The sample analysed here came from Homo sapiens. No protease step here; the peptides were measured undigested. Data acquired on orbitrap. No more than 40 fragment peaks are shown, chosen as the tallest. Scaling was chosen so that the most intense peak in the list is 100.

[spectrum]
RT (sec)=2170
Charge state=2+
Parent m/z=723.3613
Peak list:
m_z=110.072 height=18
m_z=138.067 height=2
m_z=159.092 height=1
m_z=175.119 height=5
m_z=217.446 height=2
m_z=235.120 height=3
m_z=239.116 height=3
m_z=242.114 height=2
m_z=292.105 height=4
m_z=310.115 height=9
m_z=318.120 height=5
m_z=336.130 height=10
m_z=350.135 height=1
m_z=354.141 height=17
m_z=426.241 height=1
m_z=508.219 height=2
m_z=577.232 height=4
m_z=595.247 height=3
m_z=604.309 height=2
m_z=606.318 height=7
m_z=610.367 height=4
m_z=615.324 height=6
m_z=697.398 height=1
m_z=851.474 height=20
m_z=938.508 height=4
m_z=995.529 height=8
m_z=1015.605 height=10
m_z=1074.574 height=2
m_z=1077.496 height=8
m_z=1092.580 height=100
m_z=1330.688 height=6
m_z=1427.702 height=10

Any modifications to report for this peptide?
No modifications to list.

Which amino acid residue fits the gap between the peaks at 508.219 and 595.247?
That is a gap of 87.028, so it matches serine (S) (residue mass 87.032).

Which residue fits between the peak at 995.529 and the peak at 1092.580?
The two peaks differ by 97.051; this matches proline (P), residue mass 97.053.

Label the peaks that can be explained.
y1 175.119
y6 610.367
y7 697.398
y9 851.474
y9^2+ 426.241
y10 938.508
y11 995.529
y12 1092.580
y13^2+ 615.324
y14 1330.688
b3 354.141
b5 508.219
b6 595.247
y12-H2O 1074.574
y13-H2O^2+ 606.318
b3-H2O 336.130
b6-H2O 577.232
int. HP 235.120
int. TH 239.116
int. PGS 242.114
immonium H 110.072

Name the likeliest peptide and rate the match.
  DTHPGSPGSPGPALR	firm